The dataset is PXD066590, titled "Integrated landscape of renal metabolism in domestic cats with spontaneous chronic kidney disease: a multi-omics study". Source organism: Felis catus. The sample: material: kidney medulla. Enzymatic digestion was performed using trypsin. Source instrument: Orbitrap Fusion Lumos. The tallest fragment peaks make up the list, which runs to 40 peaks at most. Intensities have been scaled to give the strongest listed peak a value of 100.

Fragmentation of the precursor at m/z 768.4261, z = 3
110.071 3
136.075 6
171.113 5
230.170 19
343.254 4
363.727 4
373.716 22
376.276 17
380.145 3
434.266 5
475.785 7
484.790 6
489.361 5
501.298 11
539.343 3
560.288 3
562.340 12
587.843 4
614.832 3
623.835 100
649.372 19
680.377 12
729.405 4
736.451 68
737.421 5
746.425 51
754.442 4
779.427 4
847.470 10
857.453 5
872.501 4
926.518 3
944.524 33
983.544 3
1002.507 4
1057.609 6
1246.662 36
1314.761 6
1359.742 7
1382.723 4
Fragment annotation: y1 +K[TMT6plex] = 376.276 | y3 +GE = 562.340 | y4 +S = 649.372 | y5 +P = 746.425 | y5++ = 373.716 | y6 +T = 847.470 | y7 +P = 944.524 | y8 +L = 1057.609 | b2 +[TMT6plex]-RD = 501.298 | b5 +PGV = 754.442 | b6++ +I = 434.266 | b7++ +T = 484.790 | b9 +YD = 1246.662 | b9++ = 623.835 | b10 +L = 1359.742 | b10++ = 680.377 | b12++ +PT = 779.427 | y7-H2O = 926.518 | b5-NH3 = 737.421 | b7-H2O++ = 475.785 | b9-H2O++ = 614.832 | int. TYD = 380.145 | imm. Y = 136.075 | whole tag = 230.170
Ranking: {"[TMT6plex]-RDPGVITYDLPTPSGEK[TMT6plex]": "99%"}
Formula: C97[13C]8H169N23[15N]2O32
Calculated monoisotopic mass: 2302.2575 Da
Precursor error: -0.4 ppm
Explained intensity: 76%
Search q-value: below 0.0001
Organism: Felis catus
Order not shown by the fragments: R1-D2, P3-V5, Y8-D9, G15-E16